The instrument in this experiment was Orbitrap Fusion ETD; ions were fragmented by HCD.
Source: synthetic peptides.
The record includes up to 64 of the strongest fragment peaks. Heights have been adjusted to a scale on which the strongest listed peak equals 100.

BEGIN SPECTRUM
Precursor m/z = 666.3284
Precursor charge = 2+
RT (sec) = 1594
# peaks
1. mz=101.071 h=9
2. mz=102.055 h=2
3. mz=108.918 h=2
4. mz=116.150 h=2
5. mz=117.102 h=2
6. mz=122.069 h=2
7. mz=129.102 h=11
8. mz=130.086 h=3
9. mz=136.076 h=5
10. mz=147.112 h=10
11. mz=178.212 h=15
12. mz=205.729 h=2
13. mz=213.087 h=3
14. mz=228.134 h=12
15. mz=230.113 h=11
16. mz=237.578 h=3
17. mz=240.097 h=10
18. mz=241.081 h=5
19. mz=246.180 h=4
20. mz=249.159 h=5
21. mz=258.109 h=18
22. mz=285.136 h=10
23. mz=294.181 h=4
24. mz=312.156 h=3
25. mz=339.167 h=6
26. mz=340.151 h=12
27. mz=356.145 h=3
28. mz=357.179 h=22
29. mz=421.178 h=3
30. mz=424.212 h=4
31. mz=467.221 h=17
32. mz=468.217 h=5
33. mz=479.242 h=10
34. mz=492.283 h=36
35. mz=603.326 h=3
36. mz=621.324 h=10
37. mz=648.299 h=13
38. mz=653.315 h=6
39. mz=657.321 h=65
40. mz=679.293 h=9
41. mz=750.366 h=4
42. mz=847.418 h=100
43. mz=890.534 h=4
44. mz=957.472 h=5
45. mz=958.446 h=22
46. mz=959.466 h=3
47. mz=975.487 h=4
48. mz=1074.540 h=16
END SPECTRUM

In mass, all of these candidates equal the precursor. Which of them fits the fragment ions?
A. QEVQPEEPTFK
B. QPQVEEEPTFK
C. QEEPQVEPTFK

QEVQPEEPTFK, candidate A. Matching b and y ions: 11 for A, 5 for B and 6 for C.

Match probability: 99%
Peaks accounted for:
| m/z | ion |
|---|---|
| 147.112 | y1 |
| 294.181 | y2 |
| 492.283 | y4 |
| 621.324 | y5 |
| 750.366 | y6 |
| 847.418 | y7 |
| 424.212 | y7²⁺ |
| 975.487 | y8 |
| 1074.540 | y9 |
| 258.109 | b2 |
| 357.179 | b3 |
| 129.102 | y1-H2O |
| 130.086 | y1-NH3 |
| 957.472 | y8-H2O |
| 958.446 | y8-NH3 |
| 479.242 | y8-H2O²⁺ |
| 240.097 | b2-H2O |
| 241.081 | b2-NH3 |
| 339.167 | b3-H2O |
| 340.151 | b3-NH3 |
| 467.221 | b4-H2O |
| 468.217 | b4-NH3 |
| 101.071 | a1 |
| 230.113 | a2 |
| 657.321 | parent-H2O²⁺ |
| 228.134 | internal VQ |
| 356.145 | internal PEE |
| 102.055 | imm(E) |